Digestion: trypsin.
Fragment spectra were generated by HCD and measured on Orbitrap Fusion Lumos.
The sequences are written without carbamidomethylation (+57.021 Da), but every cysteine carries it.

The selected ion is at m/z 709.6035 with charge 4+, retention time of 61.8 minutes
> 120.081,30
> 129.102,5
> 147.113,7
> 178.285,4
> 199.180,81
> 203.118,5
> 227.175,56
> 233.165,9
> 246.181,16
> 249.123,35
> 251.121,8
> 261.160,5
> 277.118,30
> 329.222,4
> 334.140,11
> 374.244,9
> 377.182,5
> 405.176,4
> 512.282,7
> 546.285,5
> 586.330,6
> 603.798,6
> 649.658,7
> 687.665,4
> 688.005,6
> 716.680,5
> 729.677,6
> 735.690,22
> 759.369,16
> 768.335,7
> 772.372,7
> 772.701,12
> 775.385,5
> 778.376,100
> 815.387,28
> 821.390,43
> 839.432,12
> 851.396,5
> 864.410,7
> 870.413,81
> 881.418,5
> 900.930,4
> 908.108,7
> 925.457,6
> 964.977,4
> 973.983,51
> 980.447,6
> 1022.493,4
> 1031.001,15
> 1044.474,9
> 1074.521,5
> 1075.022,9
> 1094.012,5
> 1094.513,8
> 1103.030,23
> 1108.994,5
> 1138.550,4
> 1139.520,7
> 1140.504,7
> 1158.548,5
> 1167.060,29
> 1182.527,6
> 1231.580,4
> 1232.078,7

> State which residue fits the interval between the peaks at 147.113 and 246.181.
Between the peaks lies a gap of 99.068, matching valine (V), for which the residue mass is 99.068.

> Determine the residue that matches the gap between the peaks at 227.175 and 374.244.
The gap equals 147.069 and corresponds to phenylalanine (F), which has a residue mass of 147.068.

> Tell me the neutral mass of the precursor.
Subtract 1.00728 from the m/z and multiply the result by 4: 2834.385 Da.

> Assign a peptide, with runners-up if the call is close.
* LLFEGAGSNPGDKTLEDRFFEHEVK: 99%

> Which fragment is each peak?
147.113 = y1+, 246.181 = y2+, 512.282 = y4+, 546.285 = y8++, 603.798 = y9++, 839.432 = y13++, 925.457 = y15++, 973.983 = y16++, 649.658 = y16+++, 1031.001 = y17++, 687.665 = y17+++, 1074.521 = y18++, 716.680 = y18+++, 1103.030 = y19++, 735.690 = y19+++, 1138.550 = y20++, 759.369 = y20+++, 1167.060 = y21++, 778.376 = y21+++, 1231.580 = y22++, 821.390 = y22+++, 870.413 = y23+++, 908.108 = y24+++, 227.175 = b2+, 374.244 = b3+, 1158.548 = b12+, 129.102 = y1-H2O+, 964.977 = y16-H2O++, 1022.493 = y17-NH3++, 1094.513 = y19-NH3++, 864.410 = b17-NH3++, 199.180 = a2+, 233.165 = int LF-CO, 249.123 = int FE-CO, 261.160 = int LF, 277.118 = int FE, 334.140 = int FEG, 405.176 = int FEGA, 120.081 = immonium F, 688.005 = y17+++ M+1, 1075.022 = y18++ M+1, 1232.078 = y22++ M+1

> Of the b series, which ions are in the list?
b2, b3 and b12.

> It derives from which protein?
V-type proton ATPase subunit d 1 (ATP6V0D1, P61421), residues 276 to 300.